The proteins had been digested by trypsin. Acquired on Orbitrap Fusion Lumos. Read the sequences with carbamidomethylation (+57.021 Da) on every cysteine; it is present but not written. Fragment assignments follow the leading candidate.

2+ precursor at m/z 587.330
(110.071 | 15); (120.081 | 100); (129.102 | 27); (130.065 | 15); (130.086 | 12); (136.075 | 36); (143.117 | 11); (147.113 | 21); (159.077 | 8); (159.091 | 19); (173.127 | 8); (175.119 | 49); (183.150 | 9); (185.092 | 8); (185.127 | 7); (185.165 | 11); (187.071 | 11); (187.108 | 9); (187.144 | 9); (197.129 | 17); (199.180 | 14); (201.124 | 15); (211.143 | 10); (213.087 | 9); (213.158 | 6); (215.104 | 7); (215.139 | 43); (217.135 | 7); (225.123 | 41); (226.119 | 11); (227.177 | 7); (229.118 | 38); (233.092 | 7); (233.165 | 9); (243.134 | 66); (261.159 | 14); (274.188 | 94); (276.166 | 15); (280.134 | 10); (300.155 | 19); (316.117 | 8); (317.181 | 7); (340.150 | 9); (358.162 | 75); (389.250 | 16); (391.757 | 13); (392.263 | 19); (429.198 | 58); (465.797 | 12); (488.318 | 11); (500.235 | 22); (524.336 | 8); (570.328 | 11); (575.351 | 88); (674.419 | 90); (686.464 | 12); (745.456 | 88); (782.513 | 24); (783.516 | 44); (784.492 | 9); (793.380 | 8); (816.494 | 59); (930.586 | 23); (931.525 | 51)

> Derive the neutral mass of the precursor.
1172.645 Da [(m/z − 1.00728) × 2].

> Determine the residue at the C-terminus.
Residue: arginine (R).

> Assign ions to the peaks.
175.119 y1 +R, 276.166 y2 +T, 389.250 y3 +L, 488.318 y4 +V, 575.351 y5 +S, 674.419 y6 +V, 745.456 y7 +A, 816.494 y8 +A, 931.525 y9 +D, 243.134 b2 +(ac)-SL, 358.162 b3 +D, 429.198 b4 +A, 500.235 b5 +A, 225.123 b2-18, 340.150 b3-18, 215.139 a2, 159.077 internal DA-28, 185.165 internal VL-28, 187.071 internal DA, 187.108 internal VS, 201.124 internal LD-28, 213.158 internal VL, 229.118 internal LD, 300.155 internal LDA

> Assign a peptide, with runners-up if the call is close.
(ac)-SLDAAVSVLTR
Match confidence: firm, 99%

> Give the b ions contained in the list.
b2, b3, b4 and b5.